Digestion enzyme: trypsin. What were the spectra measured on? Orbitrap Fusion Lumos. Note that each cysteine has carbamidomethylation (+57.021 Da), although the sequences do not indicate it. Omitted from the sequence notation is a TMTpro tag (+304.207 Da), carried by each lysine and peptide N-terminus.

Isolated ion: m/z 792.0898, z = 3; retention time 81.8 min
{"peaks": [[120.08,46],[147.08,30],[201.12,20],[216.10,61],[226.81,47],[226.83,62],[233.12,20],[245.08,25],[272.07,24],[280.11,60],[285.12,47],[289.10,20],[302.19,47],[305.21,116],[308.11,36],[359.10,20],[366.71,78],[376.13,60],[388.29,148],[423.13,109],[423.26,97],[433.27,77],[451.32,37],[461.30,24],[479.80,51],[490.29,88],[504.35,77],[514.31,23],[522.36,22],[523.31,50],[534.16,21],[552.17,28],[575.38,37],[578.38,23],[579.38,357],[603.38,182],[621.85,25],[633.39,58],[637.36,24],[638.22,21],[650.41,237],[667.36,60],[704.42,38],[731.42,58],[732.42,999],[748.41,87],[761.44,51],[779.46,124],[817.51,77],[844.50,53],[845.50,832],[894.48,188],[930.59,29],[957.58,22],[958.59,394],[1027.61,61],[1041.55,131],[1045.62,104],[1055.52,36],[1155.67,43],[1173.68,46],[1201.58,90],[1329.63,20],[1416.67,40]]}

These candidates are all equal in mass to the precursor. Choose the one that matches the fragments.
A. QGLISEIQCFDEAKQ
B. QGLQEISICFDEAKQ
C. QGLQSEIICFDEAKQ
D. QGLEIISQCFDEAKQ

D, peptide QGLEIISQCFDEAKQ.

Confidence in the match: 99%
Interpreted peaks:
- y(1), 147.08
- y(2), 579.38
- y(3), 650.41
- y(4), 779.46
- y(5), 894.48
- y(6), 1041.55
- y(7), 1201.58
- y(8), 1329.63
- y(9), 1416.67
- b(1), 433.27
- b(2), 490.29
- b(3), 603.38
- b(4), 732.42
- b(5), 845.50
- b(6), 958.59
- b(7), 1045.62
- b(8), 1173.68
- y(3)-NH3, 633.39
- y(4)-H2O, 761.44
- b(7)-H2O, 1027.61
- b(8)-H2O, 1155.67
- a(3), 575.38
- a(4), 704.42
- a(5), 817.51
- a(6), 930.59
- int. IS, 201.12
- int. SQ, 216.10
- int. DE, 245.08
- int. CF-CO, 280.11
- int. QC, 289.10
- int. CF, 308.11
- int. SQC, 376.13
- int. CFD, 423.13
- int. AK, 504.35
- int. CFDE, 552.17
- int. DEAK, 748.41
- F immonium, 120.08
- cleaved tag, 305.21